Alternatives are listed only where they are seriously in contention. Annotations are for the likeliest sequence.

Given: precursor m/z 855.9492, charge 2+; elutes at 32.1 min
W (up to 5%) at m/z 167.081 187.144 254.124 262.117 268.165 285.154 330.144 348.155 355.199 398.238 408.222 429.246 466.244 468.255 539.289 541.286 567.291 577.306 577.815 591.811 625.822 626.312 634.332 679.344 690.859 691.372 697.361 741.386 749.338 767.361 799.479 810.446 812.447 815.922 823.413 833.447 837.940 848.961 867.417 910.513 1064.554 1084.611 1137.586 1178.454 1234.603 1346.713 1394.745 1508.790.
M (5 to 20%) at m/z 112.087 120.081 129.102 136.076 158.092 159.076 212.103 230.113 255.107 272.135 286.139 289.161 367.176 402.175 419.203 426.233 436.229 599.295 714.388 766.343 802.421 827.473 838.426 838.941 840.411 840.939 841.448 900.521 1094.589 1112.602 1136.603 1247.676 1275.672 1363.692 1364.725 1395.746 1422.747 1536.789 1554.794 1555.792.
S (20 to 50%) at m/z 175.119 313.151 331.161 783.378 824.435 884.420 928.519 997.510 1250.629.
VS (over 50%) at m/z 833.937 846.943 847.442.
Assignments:
112.087: immonium R-NH3
120.081: immonium F
136.076: immonium Y
158.092: y1-NH3
159.076: b2
175.119: y1
212.103: b3-H2O
230.113: b3
262.117: int FN
272.135: y2-NH3
286.139: int TPS
289.161: y2
313.151: b4-H2O
330.144: int PSY-H2O
331.161: b4
348.155: int PSY
419.203: y3-NH3
426.233: b5-H2O
436.229: y3
577.306: y9(2+)
599.295: y4
625.822: y10-NH3(2+)
634.332: y10(2+)
697.361: b7-NH3
714.388: b7
766.343: y6-NH3
783.378: y6
799.479: a8
810.446: b8-NH3
827.473: b8
846.943: parent-H2O(2+)
847.442: parent-NH3(2+)
884.420: y7
900.521: a9
910.513: b9-H2O
928.519: b9
997.510: y8
1084.611: a11
1094.589: b11-H2O
1112.602: b11
1247.676: a12
1250.629: y10-NH3
1275.672: b12
1394.745: a13
1395.746: a13 iso1
1422.747: b13
1508.790: a14
1536.789: b14
Possible sequences: {"ASATINRITPSYFNR": "99%"}
Modifications: none | Chemical formula: C75H119N23O23 | Share of listed intensity explained: 64% | Bond coverage: 12 of 14 | Order taken from the database: A1-S2, P10-S11

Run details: The fragments were produced by HCD. The sample consists of synthetic peptides.